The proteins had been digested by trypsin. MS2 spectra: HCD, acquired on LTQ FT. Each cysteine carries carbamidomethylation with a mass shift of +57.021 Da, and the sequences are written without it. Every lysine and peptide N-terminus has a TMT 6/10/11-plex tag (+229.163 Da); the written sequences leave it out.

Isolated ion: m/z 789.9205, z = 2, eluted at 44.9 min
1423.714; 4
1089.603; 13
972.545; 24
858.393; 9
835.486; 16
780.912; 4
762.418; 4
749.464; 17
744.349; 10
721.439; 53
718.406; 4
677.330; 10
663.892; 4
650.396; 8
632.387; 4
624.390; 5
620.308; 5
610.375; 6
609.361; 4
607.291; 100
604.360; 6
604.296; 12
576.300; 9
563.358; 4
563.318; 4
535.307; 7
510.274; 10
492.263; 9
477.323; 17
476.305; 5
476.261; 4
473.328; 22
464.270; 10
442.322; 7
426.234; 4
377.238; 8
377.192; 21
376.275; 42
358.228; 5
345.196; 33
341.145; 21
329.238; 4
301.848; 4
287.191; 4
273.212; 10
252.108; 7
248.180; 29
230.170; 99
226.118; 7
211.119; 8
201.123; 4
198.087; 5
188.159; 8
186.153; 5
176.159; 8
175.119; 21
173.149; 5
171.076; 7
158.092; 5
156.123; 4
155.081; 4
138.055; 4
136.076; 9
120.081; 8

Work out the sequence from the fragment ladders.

The neutral mass is 1577.826 Da for the 2+ precursor at m/z 789.9205.

From the C-terminus, the y series, with water plus one proton (19.018) as its origin:
y1 376.275: +357.257 = K(+229.16)
y2 477.323: +101.048 = T
y3 624.390: +147.067 = F
y4 721.439: +97.049 = P
y5 835.486: +114.047 = N
y6 972.545: +137.059 = H
Subtracting the last y ion from MH+: 606.29 = a stretch of undetermined residues

b series, N-terminal residue first, counted from a proton (1.007):
b1 345.196: +344.189 = D with the terminal +229.16
b2 492.263: +147.067 = F
b3 607.291: +115.028 = perhaps D
b4 744.349: +137.058 = H
b5 858.393: +114.044 = N

These steps get as far as DF[115.028 Da]HNPFTK, leaving the gaps open.

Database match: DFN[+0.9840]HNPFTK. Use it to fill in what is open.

- N[+0.9840]: calculated 115.027, observed 115.028
Peptide mass: 1577.824 Da (calculated).

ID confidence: very strong, 99%
Assigned peaks:
y1: 376.275
y2: 477.323
y3: 624.390
y4: 721.439
y5: 835.486
y6: 972.545
b1: 345.196
b2: 492.263
b3: 607.291
b4: 744.349
b5: 858.393
a2: 464.270
prec-H2O²⁺: 780.912
internal HN: 252.108
Imm-F: 120.081
intact tag: 230.170